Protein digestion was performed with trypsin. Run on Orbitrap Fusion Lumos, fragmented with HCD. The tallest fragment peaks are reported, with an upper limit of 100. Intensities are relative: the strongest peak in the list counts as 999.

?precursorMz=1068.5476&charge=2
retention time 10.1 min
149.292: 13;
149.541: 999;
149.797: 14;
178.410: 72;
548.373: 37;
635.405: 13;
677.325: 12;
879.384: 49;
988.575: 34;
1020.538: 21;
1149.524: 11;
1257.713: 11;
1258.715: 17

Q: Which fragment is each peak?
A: 879.384 [b5] | 548.373 [y2] | 988.575 [y7] | 635.405 [y3] | 677.325 [b3] | 1257.713 [y10]

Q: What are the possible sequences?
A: (+304.21)-PC(+57.02)DSDPATPGAQSPK(+304.21)
P(correct): 0.90

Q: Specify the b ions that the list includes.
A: b3 and b5.

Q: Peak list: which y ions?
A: y2, y3, y7 and y10.

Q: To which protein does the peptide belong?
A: PHD finger protein 10 (PHF10, Q8WUB8), residues 15 to 29.